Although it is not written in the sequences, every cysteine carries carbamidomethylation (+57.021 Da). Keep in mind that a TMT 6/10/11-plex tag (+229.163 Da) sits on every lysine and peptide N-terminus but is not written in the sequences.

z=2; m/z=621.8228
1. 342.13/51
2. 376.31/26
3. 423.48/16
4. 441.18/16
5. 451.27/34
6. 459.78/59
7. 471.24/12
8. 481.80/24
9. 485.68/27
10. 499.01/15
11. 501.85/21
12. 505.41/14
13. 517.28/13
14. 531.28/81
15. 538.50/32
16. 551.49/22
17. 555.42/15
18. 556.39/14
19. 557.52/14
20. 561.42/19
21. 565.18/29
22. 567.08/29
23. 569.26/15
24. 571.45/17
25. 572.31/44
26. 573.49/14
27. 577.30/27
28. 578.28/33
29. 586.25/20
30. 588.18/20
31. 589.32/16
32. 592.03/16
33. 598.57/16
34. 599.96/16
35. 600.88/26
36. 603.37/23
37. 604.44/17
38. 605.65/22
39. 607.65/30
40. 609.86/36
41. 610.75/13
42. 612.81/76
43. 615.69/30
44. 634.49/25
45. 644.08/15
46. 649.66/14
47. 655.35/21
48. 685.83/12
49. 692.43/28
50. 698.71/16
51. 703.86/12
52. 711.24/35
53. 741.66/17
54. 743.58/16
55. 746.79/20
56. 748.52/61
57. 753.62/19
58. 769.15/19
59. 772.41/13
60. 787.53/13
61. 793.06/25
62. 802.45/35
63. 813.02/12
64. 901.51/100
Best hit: LQLAM[Oxidation]VCY (high, 95%)
Bond coverage: 4 of 7
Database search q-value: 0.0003
Neutral mass: 1241.631 Da
Assignments: 342.13 y2; 441.18 y3; 471.24 b2; 588.18 y4; 612.81 parent-H2O++; 655.35 b4; 772.41 y6; 802.45 b5; 901.51 b6

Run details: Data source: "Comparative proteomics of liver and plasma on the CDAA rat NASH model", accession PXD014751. The biological material was derived from Rattus norvegicus. The sample: strain: Han Wistar (RjHan:WI); time: 12 weeks on diet; diet: CDAA and CSAA animals mixed in one TMT plex. Digested with trypsin. The peptide ions were fragmented by CID; the mass spectrometer was Orbitrap Fusion Lumos. Low-resolution MS/MS; allow 0.5 m/z on fragment masses.